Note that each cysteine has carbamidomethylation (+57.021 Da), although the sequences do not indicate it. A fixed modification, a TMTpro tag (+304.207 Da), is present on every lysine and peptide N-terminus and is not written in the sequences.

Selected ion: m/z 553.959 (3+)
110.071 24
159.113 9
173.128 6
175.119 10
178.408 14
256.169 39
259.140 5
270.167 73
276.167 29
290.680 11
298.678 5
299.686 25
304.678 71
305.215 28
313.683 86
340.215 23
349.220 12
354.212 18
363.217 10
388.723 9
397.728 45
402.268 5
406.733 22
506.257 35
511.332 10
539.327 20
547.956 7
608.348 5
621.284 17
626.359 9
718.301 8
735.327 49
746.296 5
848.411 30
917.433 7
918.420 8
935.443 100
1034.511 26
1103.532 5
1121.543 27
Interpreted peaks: 175.119 -> y1 +R | 276.167 -> y2 +T | 506.257 -> y4 +TE | 621.284 -> y5 +D | 735.327 -> y6 +N | 848.411 -> y7 +L | 935.443 -> y8 +S | 1034.511 -> y9 +V | 1121.543 -> y10 +S | 402.268 -> b1 +P | 539.327 -> b2 +H | 270.167 -> b2(2+) | 626.359 -> b3 +S | 313.683 -> b3(2+) | 363.217 -> b4(2+) +V | 406.733 -> b5(2+) +S | 259.140 -> y2-17 | 718.301 -> y6-17 | 917.433 -> y8-18 | 918.420 -> y8-17 | 1103.532 -> y10-18 | 608.348 -> b3-18 | 304.678 -> b3-18(2+) | 354.212 -> b4-18(2+) | 397.728 -> b5-18(2+) | 511.332 -> a2 | 547.956 -> precursor-18(3+) | 110.071 -> imm H | 305.215 -> whole tag
Match: PHSVSLNDTETR (99%)
Theoretical neutral mass: 1658.8549 Da; Matched intensity: 83%; Bond coverage: 10 of 11; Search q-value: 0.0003; Protein match: Vesicle-associated membrane protein-associated protein A (VAPA, Q9P0L0); Position in protein: 162-173; Protein's organism: Homo sapiens; Measured neutral mass: 1658.855 Da; Residues the ladder does not order: T9-E10

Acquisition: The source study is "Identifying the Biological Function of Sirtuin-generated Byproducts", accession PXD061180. Organism: Homo sapiens. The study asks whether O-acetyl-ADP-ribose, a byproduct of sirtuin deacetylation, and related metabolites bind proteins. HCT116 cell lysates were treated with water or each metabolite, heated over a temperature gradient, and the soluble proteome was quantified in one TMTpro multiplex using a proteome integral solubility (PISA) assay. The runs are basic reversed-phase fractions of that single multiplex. The proteins had been digested by trypsin. The mass spectrometer used was Orbitrap Fusion Lumos, with HCD as the fragmentation method.